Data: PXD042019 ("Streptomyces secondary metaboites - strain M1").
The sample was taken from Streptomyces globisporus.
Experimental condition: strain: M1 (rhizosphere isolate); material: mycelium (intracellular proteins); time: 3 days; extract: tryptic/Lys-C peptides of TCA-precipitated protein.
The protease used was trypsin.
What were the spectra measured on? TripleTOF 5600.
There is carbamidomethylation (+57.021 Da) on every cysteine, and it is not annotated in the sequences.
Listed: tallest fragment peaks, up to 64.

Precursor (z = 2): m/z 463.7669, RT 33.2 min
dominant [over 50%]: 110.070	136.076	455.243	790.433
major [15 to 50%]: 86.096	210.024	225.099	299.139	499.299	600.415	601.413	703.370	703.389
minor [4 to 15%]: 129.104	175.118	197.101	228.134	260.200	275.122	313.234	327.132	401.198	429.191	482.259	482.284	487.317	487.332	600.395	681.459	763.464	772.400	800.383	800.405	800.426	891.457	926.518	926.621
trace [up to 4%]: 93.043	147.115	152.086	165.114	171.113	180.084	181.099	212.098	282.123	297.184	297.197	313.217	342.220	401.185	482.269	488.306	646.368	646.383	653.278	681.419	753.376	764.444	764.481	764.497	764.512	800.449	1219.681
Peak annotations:
147.115,y1+
260.200,y2+
487.317,y5+
600.415,y6+
763.464,y7+
327.132,b2+
129.104,y1-H2O+
299.139,a2+
86.096,L/I immonium
136.076,Y immonium
Possible peptides:
  YYIGGILK, 0.55
Probably co-isolated: HSGFPGGLR [z=2] - y1+ 175.118, b2+ 225.099, b3+ 282.123, b4+ 429.191, y5+ 499.299, y6+ 646.368, y7+ 703.389